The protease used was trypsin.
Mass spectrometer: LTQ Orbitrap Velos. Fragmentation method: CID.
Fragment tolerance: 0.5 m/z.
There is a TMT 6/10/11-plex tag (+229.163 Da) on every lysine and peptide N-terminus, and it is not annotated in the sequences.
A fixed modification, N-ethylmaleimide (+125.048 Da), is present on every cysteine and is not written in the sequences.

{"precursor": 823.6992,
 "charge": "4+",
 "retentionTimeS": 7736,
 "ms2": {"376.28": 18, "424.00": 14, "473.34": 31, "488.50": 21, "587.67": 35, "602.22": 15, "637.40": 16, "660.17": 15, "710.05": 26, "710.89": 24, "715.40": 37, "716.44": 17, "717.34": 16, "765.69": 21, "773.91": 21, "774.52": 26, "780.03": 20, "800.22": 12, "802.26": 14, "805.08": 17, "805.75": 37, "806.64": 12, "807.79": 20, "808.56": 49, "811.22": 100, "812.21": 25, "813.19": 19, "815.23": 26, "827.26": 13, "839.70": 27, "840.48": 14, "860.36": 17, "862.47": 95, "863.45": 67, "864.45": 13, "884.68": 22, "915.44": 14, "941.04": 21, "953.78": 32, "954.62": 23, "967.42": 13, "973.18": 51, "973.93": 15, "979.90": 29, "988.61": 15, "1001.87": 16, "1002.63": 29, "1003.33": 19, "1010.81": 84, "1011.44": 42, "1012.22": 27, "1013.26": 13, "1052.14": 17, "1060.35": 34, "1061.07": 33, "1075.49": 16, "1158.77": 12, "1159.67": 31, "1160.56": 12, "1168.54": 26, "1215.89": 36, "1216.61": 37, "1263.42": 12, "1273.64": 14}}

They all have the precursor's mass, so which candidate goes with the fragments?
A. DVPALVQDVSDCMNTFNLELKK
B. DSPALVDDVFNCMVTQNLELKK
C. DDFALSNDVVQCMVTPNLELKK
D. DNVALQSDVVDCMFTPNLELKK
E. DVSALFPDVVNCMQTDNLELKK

Answer: E (DVSALFPDVVNCMQTDNLELKK). Matched b and y ions stand at 4 for A, 12 for B, 5 for C, 11 for D and 15 for E.

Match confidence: firm, 99%
Ion assignments: 376.28 y1, 424.00 y3^2, 488.50 y4^2, 602.22 b4 or y6^2, 710.05 y8^2, 715.40 b5, 716.44 b5 M+1, 807.79 b12^2, 839.70 y10^2, 862.47 b6, 863.45 b6 M+1, 953.78 y11^2, 1010.81 y12^2, 1060.35 y13^2, 1215.89 y16^2